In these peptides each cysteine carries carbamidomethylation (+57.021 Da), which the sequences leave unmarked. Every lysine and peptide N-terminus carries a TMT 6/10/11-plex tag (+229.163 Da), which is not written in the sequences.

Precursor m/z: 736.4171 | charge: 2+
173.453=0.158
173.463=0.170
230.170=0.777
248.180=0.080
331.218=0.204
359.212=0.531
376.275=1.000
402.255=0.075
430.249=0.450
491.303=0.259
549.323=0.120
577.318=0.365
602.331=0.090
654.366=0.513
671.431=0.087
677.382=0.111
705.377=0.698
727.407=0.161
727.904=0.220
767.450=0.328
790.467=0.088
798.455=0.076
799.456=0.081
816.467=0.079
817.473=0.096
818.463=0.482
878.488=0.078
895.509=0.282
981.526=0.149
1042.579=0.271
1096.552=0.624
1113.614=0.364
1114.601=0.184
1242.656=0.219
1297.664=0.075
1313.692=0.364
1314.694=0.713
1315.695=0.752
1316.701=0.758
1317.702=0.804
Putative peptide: EAFQIYDK (confidence 99%)
Elemental formula: C63[13C]8H108N12[15N]2O19
Calculated mass: 1470.8124 Da
Mass error: +4.9 ppm
Intensity explained: 63%
Cleavages seen: 7 of 7
Residues the ladder does not order: none
Fragment annotation: [(376.275, "y1"), (491.303, "y2"), (654.366, "y3"), (767.450, "y4"), (895.509, "y5"), (1042.579, "y6"), (1113.614, "y7"), (359.212, "b1"), (430.249, "b2"), (577.318, "b3"), (705.377, "b4"), (818.463, "b5"), (981.526, "b6"), (1096.552, "b7"), (878.488, "y5-NH3"), (331.218, "a1"), (402.255, "a2"), (549.323, "a3"), (677.382, "a4"), (790.467, "a5"), (727.407, "prec-H2O(2+)"), (727.904, "prec-NH3(2+)"), (230.170, "intact tag")]

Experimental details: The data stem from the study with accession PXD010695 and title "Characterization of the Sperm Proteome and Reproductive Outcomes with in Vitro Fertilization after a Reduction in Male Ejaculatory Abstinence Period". In terms of species, the sample is from Homo sapiens. The protease used was trypsin. MS2 spectra: HCD, acquired on Orbitrap Fusion.